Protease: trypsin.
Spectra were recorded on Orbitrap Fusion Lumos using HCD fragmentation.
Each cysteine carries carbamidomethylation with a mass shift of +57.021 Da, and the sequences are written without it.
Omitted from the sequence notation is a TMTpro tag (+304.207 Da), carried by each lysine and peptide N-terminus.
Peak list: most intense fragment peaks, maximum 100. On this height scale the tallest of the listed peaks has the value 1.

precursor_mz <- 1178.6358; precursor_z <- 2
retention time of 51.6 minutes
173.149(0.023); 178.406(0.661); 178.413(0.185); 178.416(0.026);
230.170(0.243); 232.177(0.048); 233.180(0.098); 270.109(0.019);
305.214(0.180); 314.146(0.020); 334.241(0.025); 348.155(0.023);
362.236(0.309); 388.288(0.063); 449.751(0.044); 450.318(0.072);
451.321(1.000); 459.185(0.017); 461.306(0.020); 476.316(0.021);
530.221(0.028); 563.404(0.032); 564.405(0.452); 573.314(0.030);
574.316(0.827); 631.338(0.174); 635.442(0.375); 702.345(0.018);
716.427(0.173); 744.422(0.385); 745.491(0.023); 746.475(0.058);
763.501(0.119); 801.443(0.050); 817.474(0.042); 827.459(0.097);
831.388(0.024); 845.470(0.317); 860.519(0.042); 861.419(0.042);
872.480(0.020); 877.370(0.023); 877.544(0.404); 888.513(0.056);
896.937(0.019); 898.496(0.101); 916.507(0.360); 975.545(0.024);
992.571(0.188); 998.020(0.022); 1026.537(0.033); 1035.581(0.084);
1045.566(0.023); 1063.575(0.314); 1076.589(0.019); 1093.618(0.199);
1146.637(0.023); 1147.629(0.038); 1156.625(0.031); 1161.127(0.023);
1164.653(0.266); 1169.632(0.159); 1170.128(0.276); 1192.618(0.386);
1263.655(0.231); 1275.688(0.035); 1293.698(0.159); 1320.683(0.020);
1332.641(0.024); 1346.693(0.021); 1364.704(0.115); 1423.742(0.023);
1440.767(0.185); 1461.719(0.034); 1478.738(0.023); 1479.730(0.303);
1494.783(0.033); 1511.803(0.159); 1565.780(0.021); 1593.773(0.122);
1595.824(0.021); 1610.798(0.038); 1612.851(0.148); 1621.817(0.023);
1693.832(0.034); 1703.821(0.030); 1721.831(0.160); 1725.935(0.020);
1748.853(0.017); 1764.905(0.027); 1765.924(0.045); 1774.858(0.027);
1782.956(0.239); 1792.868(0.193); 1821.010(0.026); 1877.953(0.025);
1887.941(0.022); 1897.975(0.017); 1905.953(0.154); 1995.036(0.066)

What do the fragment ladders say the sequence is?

The uncharged mass of the precursor at m/z 1178.6358 (2+) is 2355.257 Da.

y ions in order from the C-terminus, measured from water plus a proton (19.018):
y1 451.321: +432.303 = K(+304.21)
y2 564.405: +113.084 = L/I
y3 635.442: +71.037 = A
y4 763.501: +128.059 = Q
y5 877.544: +114.043 = N
y6 992.571: +115.027 = D
y7 1093.618: +101.047 = T
y8 1164.653: +71.035 = A
y9 1293.698: +129.045 = E
y10 1440.767: +147.069 = F
y11 1511.803: +71.036 = A
y12 1612.851: +101.048 = T
y13 1725.935: +113.084 = L/I
y14 1782.956: +57.021 = G
y15 1897.975: +115.019 = D
y16 1995.036: +97.061 = P
The last y ion falls 361.23 short of MH+, which corresponds to G with the terminal +304.21

Series: b; read from: N-terminus; start: a proton (1.007):
b1 362.236: +361.229 = G with the terminal +304.21
b3 574.316: +212.080 = a gap that may be D + P (this step gives no order)
b4 631.338: +57.022 = G
b5 744.422: +113.084 = L/I
b6 845.470: +101.048 = T
b7 916.507: +71.037 = A
b8 1063.575: +147.068 = F
b9 1192.618: +129.043 = E
b10 1263.655: +71.037 = A
b11 1364.704: +101.049 = T
b12 1479.730: +115.026 = D
b13 1593.773: +114.043 = N
b14 1721.831: +128.058 = Q
b15 1792.868: +71.037 = A
b16 1905.953: +113.085 = L/I
From the last b ion to the whole peptide (MH+ - H2O): 432.30 = K(+304.21)

The matched sequence, GPDGLTAFEATDNQAIK, has a theoretical mass of 2355.257 Da. Note that the steps do not separate L from I.

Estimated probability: 99%
Fragment annotation:
| m/z | ion |
|---|---|
| 270.109 | int. PDG |
| 305.214 | cleaved tag |
| 314.146 | int. NQA |
| 334.241 | a1 |
| 348.155 | int. AFE |
| 362.236 | b1 |
| 451.321 | y1 |
| 459.185 | int. TDNQ |
| 564.405 | y2 |
| 574.316 | b3 |
| 631.338 | b4 |
| 635.442 | y3 |
| 716.427 | a5 |
| 744.422 | b5 |
| 745.491 | y4-18 |
| 746.475 | y4-17 |
| 763.501 | y4 |
| 817.474 | a6 |
| 827.459 | b6-18 |
| 845.470 | b6 |
| 860.519 | y5-17 |
| 877.544 | y5 |
| 888.513 | a7 |
| 898.496 | b7-18 |
| 916.507 | b7 |
| 975.545 | y6-17 |
| 992.571 | y6 |
| 998.020 | y16^2+ |
| 1035.581 | a8 |
| 1045.566 | b8-18 |
| 1063.575 | b8 |
| 1076.589 | y7-17 |
| 1093.618 | y7 |
| 1146.637 | y8-18 |
| 1147.629 | y8-17 |
| 1164.653 | y8 |
| 1169.632 | precursor-18^2+ |
| 1170.128 | precursor-17^2+ |
| 1192.618 | b9 |
| 1263.655 | b10 |
| 1275.688 | y9-18 |
| 1293.698 | y9 |
| 1346.693 | b11-18 |
| 1364.704 | b11 |
| 1423.742 | y10-17 |
| 1440.767 | y10 |
| 1461.719 | b12-18 |
| 1479.730 | b12 |
| 1494.783 | y11-17 |
| 1511.803 | y11 |
| 1565.780 | a13 |
| 1593.773 | b13 |
| 1595.824 | y12-17 |
| 1612.851 | y12 |
| 1693.832 | a14 |
| 1703.821 | b14-18 |
| 1721.831 | b14 |
| 1725.935 | y13 |
| 1765.924 | y14-17 |
| 1774.858 | b15-18 |
| 1782.956 | y14 |
| 1792.868 | b15 |
| 1877.953 | a16 |
| 1887.941 | b16-18 |
| 1897.975 | y15 |
| 1905.953 | b16 |
| 1995.036 | y16 |